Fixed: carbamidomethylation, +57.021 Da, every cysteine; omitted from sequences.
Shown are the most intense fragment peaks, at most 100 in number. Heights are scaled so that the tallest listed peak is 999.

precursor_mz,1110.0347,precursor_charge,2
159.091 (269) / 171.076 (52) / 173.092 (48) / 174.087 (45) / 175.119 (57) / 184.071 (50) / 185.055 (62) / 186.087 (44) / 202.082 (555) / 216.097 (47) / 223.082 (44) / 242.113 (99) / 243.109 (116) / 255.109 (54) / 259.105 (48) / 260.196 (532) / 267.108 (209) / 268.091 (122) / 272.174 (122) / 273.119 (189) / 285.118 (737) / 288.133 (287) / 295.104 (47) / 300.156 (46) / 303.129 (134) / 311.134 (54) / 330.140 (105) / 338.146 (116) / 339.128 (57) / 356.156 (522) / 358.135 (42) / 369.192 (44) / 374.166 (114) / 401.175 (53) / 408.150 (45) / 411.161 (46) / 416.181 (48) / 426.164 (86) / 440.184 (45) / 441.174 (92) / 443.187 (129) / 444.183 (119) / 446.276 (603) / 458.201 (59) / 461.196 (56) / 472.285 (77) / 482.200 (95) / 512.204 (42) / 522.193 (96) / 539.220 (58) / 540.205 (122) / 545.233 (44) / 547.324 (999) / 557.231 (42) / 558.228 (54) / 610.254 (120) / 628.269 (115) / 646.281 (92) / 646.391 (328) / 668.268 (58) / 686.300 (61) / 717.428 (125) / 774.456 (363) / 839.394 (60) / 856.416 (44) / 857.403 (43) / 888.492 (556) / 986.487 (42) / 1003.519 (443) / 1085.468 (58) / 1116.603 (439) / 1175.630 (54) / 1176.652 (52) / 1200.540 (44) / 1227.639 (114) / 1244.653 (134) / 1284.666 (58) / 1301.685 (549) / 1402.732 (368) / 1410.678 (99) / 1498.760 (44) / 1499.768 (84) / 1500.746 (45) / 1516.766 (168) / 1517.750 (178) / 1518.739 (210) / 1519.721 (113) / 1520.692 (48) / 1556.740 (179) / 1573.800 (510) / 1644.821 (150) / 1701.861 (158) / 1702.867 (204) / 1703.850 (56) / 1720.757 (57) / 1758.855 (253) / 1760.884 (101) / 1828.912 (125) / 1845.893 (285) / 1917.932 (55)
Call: NSTASGGAGNTGQLDNGAVTWIK (high, 99%)
Molecular formula: C92H147N29O35 | Error: -3.0 ppm | Bond coverage: 20 of 22 | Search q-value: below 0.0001 | Protein: Porin domain-containing protein (SPO0087, Q5LWP2) | Protein positions: 195-217 | Species: Ruegeria pomeroyi | Precursor neutral mass: 2218.055 Da | Residues whose order the peaks leave open: N1-S2, I22-K23
Peak assignments: 159.09 is imm(W), 173.09 is TA internal, 174.09 is a_2, 184.07 is b_2-H2O, 185.06 is b_2-NH3, 186.09 is GQ internal, 202.08 is b_2, 216.10 is NT internal, 243.11 is AGN internal, 255.11 is GNT-H2O internal, 260.20 is y_2, 273.12 is GNT internal, 285.12 is b_3-H2O, 288.13 is TW internal, 303.13 is b_3, 330.14 is GNTG internal, 356.16 is b_4-H2O, 358.14 is DNGA internal, 374.17 is b_4, 401.18 is NTGQ internal, 443.19 is b_5-H2O, 446.28 is y_3, 461.20 is b_5, 547.32 is y_4, 557.23 is b_7-H2O, 628.27 is b_8-H2O, 646.28 is b_8, 646.39 is y_5, 717.43 is y_6, 774.46 is y_7, 888.49 is y_8, 986.49 is y_9-NH3, 1003.52 is y_9, 1085.47 is b_13-H2O, 1116.60 is y_10, 1227.64 is y_11-NH3, 1244.65 is y_11, 1284.67 is y_12-NH3, 1301.69 is y_12, 1402.73 is y_13, 1498.76 is y_14-H2O, 1516.77 is y_14, 1573.80 is y_15, 1644.82 is y_16, 1701.86 is y_17, 1702.87 is y_17 M+1, 1845.89 is y_19

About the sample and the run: Species listed for the study: Alteromonas macleodii and Ruegeria pomeroyi DSS-3. Conditions of this sample: strain: DSS-3; material: cells; medium: acetate. The digest was prepared with trypsin. Mass spectrometer: Orbitrap Fusion.